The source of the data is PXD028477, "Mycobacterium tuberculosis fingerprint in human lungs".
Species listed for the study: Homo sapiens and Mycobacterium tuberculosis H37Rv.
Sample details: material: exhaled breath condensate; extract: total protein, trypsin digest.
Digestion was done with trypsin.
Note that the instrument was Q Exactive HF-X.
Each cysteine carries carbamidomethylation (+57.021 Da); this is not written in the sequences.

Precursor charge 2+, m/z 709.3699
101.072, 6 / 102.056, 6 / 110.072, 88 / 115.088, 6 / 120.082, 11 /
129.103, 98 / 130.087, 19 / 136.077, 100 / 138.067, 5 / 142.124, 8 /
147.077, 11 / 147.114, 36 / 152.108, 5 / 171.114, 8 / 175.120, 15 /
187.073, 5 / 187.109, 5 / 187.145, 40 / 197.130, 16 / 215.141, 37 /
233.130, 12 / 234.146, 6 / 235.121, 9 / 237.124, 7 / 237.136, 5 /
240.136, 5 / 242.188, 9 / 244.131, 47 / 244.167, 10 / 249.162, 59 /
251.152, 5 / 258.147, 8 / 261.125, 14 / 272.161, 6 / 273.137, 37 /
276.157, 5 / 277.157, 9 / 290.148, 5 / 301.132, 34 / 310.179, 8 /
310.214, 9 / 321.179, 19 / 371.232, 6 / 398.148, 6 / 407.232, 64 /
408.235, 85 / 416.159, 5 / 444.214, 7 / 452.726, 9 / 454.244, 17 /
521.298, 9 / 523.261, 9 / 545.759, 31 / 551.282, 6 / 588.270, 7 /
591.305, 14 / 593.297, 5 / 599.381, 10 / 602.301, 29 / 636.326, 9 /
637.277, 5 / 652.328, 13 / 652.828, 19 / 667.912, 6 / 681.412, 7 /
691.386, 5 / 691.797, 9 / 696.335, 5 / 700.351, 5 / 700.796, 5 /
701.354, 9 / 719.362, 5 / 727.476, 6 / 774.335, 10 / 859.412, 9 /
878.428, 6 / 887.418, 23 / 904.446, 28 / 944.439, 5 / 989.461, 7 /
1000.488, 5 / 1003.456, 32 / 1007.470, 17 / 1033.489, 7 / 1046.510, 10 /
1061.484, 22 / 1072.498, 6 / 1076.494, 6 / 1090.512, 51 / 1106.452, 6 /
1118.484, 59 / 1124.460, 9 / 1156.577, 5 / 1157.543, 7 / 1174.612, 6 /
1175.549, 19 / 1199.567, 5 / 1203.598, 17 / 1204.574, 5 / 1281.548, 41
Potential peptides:
1) LTIGEGQQHHLGGA (prob. 99%)
Chemical formula: C60H96N20O20
Monoisotopic mass: 1416.7110 Da
Error: +10.1 ppm
Intensity explained: 29%
Backbone bonds with an ion: 10 of 13
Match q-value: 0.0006
Observed mass: 1416.725 Da
Specificity: one end was not made by the enzyme
Fragment assignments: y2 = 147.077; y5 = 454.244; y6 = 591.305; y7 = 719.362; y9 = 904.446; y9++ = 452.726; y10 = 1033.489; y11 = 1090.512; y11++ = 545.759; y12 = 1203.598; y12++ = 602.301; y13++ = 652.828; b2 = 215.141; b10++ = 551.282; y9-NH3 = 887.418; y9-NH3++ = 444.214; y11-H2O = 1072.498; y12-H2O++ = 593.297; b2-H2O = 197.130; b3-H2O = 310.214; a2 = 187.145; internal-TIG = 272.161; imm Q = 101.072; imm E = 102.056; imm H = 110.072